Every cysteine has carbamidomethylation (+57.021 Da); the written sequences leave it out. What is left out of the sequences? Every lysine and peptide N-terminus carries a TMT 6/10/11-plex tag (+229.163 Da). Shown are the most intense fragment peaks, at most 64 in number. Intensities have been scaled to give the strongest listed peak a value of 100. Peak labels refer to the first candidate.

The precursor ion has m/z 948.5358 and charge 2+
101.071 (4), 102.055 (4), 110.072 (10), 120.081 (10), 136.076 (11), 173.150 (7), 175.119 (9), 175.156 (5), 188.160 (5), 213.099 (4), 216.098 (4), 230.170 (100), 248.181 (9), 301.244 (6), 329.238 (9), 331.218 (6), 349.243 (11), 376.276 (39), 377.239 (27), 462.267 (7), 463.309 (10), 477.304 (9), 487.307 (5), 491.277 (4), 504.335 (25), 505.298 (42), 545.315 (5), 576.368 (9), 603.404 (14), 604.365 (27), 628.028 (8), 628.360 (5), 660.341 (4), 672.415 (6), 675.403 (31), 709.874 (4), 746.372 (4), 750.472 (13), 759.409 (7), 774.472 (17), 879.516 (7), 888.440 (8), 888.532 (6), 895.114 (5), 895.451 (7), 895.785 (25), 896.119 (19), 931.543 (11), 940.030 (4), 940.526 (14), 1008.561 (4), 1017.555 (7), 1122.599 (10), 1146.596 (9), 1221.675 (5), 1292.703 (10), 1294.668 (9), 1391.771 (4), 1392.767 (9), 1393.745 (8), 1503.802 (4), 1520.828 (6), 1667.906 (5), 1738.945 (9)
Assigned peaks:
| m/z | ion |
|---|---|
| 376.28 | y1+ |
| 504.34 | y2+ |
| 603.40 | y3+ |
| 750.47 | y4+ |
| 879.52 | y5+ |
| 1008.56 | y6+ |
| 1122.60 | y7+ |
| 1221.68 | y8+ |
| 1292.70 | y9+ |
| 1391.77 | y10+ |
| 377.24 | b1+ |
| 505.30 | b2+ |
| 604.37 | b3+ |
| 675.40 | b4+ |
| 774.47 | b5+ |
| 1017.56 | b7+ |
| 1146.60 | b8+ |
| 487.31 | y2-NH3+ |
| 349.24 | a1+ |
| 477.30 | a2+ |
| 576.37 | a3+ |
| 940.03 | prec-NH3++ |
| 101.07 | imm Q |
| 102.06 | imm E |
| 120.08 | imm F |
| 230.17 | cleaved tag |
Peptide matches:
1) FQVAVNEEFVQK 0.99
Chemical formula: C82[13C]8H140N18[15N]2O24; Calculated monoisotopic mass: 1895.0558 Da; Explained intensity: 61%; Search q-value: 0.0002; Protein match: Molybdopterin synthase sulfur carrier subunit (moaD, Q7A441); Species: Staphylococcus aureus; Measured neutral mass: 1895.057 Da; Residues whose order the peaks leave open: none

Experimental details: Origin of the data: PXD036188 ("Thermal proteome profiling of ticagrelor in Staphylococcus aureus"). The sample analysed here came from Staphylococcus aureus. Proteins were subjected to digestion with trypsin. The data come from Q Exactive.